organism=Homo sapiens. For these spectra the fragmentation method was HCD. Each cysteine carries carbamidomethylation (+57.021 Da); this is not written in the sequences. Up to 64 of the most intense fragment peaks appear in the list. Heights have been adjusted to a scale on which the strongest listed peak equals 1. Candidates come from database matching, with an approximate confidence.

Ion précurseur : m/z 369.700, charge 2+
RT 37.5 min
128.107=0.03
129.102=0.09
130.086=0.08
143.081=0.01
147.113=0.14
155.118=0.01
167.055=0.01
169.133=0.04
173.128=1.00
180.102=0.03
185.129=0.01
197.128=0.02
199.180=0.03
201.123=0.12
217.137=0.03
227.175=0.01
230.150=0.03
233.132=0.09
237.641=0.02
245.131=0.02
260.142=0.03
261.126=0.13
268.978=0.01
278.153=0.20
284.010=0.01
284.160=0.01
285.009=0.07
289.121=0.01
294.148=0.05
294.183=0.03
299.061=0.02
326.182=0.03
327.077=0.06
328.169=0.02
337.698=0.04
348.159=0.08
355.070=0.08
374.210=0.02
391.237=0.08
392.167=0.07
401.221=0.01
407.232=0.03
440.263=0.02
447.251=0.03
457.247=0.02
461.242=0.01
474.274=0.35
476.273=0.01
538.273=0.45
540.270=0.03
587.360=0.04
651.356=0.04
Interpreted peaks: a2 at 173.128 | y4 at 538.273 | y4-CH4SO at 474.274 | y2 at 278.153 | y1 at 147.113 | y2-NH3 at 261.126 | b2 at 201.123 | y1-H2O at 129.102 | y3 at 391.237 | y1-NH3 at 130.086 | b3 at 348.159 | internal M(ox)IM at 392.167 | y5 at 651.356 | y5-CH4SO at 587.360 | precursor-CH4SO²⁺ at 337.698 | internal IM-CO at 217.137 | y5²⁺ at 326.182 | y2-H2O at 260.142 | y5-CH4SO²⁺ at 294.183 | internal IM at 245.131 | y3-NH3 at 374.210 | b3-CH4SO at 284.160 | b4 at 461.242
Potential peptides:
1) SLM(ox)IMK, probability 0.99
Modified residues: oxidation on M3; Elemental formula: C31H59N7O9S2; Matched intensity: 78%; Bonds covered: 5 of 5; Residues whose order the peaks leave open: none